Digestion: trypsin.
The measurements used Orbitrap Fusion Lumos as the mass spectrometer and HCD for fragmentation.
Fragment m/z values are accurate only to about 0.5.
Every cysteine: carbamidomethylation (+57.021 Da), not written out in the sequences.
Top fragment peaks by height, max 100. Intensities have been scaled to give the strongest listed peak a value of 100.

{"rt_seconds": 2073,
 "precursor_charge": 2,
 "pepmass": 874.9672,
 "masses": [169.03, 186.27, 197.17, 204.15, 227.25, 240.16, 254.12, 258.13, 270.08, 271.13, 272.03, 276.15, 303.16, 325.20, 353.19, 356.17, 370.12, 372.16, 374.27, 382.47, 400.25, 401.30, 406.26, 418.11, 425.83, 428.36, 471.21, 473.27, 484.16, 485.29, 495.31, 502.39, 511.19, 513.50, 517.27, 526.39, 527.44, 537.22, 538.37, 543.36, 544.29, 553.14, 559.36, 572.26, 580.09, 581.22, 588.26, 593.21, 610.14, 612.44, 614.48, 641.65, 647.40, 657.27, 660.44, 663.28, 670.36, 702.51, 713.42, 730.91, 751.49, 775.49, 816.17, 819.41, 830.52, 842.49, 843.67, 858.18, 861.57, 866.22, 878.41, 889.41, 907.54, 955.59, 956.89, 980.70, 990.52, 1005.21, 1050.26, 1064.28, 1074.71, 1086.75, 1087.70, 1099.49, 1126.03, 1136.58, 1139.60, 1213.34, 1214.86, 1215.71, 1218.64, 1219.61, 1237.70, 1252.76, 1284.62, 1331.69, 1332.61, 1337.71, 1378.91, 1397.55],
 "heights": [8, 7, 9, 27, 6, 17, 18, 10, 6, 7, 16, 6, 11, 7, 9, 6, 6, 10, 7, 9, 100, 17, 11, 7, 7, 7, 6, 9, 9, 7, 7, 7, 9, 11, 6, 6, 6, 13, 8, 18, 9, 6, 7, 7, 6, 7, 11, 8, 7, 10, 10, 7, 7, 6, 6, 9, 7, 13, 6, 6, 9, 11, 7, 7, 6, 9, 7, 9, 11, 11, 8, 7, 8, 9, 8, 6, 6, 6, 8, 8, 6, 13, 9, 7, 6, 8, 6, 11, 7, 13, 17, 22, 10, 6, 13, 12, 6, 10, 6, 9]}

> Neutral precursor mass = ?
The expression (m/z − 1.00728) × 2 evaluates to 1747.920 Da.

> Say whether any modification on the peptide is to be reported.
Nope.

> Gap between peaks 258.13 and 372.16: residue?
Delta = 114.03; match: asparagine (N) (residue mass 114.04).

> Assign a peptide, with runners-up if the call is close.
  EKNYQMLEVTIPVGK [very strong]

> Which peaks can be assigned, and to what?
204.15 y2
303.16 y3
400.25 y4
513.50 y5
614.48 y6
713.42 y7
842.49 y8
955.59 y9
1086.75 y10
1214.86 y11
258.13 b2
372.16 b3
663.28 b5
907.54 b7
186.27 y2-H2O
495.31 y5-H2O
240.16 b2-H2O
517.27 b4-H2O
889.41 b7-H2O
1218.64 b10-H2O
1219.61 b10-NH3
1331.69 b11-H2O
866.22 prec-H2O++
401.30 y4 M+1
1087.70 y10 M+1

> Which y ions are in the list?
y2, y3, y4, y5, y6, y7, y8, y9, y10 and y11.